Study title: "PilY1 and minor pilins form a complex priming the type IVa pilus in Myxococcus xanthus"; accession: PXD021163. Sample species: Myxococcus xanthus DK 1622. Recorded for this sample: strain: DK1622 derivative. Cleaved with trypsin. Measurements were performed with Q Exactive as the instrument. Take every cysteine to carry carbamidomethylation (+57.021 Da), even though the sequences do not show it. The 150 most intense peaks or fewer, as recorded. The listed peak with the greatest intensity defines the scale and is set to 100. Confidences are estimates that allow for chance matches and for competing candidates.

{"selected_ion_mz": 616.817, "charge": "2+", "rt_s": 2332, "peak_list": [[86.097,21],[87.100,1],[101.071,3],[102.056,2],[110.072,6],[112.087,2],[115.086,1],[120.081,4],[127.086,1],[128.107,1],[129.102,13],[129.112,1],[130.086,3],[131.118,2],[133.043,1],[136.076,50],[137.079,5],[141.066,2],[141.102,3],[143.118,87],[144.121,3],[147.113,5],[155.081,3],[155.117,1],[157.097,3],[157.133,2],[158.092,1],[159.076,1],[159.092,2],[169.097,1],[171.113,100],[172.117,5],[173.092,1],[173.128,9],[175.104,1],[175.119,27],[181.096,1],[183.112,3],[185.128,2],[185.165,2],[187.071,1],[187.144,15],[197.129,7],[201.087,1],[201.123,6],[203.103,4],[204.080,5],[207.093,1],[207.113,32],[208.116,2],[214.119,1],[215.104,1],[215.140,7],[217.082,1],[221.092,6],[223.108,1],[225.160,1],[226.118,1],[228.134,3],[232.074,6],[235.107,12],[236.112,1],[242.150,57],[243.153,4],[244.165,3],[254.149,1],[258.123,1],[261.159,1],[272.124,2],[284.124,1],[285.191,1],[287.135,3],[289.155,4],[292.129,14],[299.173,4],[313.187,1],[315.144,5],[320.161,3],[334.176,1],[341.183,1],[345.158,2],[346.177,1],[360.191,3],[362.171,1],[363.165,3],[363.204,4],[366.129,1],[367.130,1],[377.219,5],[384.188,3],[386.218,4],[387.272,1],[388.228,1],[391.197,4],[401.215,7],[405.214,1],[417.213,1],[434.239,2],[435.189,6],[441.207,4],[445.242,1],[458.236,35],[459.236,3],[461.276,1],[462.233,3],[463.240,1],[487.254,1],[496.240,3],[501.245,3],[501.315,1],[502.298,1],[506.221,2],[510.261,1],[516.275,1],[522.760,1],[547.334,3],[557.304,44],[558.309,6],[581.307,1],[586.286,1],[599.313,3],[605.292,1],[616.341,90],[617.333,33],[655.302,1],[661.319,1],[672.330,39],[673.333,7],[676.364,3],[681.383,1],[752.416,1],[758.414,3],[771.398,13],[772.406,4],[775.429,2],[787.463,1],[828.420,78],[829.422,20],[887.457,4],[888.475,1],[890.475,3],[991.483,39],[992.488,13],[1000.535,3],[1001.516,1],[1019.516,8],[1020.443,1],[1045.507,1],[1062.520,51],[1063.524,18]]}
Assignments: {"175.12": "y1", "401.22": "y3", "458.24": "y4", "557.30": "y5", "672.33": "y6", "771.40": "y7", "828.42": "y8", "991.48": "y9", "496.24": "y9^2+", "1062.52": "y10", "171.11": "b2", "242.15": "b3", "405.21": "b4", "462.23": "b5", "158.09": "y1-17", "287.14": "y2-17", "384.19": "y3-17", "441.21": "y4-17", "655.30": "y6-17", "522.76": "y10-18^2+", "143.12": "a2", "377.22": "a4", "434.24": "a5", "127.09": "int. GP-28", "129.10": "int. GV-28", "155.08": "int. GP", "157.10": "int. GV", "207.11": "int. AY-28", "215.10": "int. VD", "221.09": "int. YG", "235.11": "int. AY", "254.15": "int. VGP", "272.12": "int. GVD", "284.12": "int. GPE", "292.13": "int. AYG", "320.16": "int. YGV", "334.18": "int. VAY", "391.20": "int. VAYG", "435.19": "int. YGVD", "102.06": "immonium E", "112.09": "immonium R-17", "129.11": "immonium R", "136.08": "immonium Y", "137.08": "immonium Y isotope", "144.12": "a2 isotope", "172.12": "b2 isotope", "208.12": "int. AY-28 isotope", "236.11": "int. AY isotope", "243.15": "b3 isotope", "459.24": "y4 isotope", "463.24": "b5 isotope", "558.31": "y5 isotope", "673.33": "y6 isotope", "772.41": "y7 isotope", "829.42": "y8 isotope", "992.49": "y9 isotope", "1063.52": "y10 isotope"}
Rank 1: AVAYGVDVGPER - 0.99
PTMs: none
Chemical formula: C54H85N15O18
Calculated mass: 1231.6197 Da
Intensity explained: 70%
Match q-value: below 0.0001
Neutral mass: 1231.619 Da
Stretches of unproven order: A1-V2, P10-E11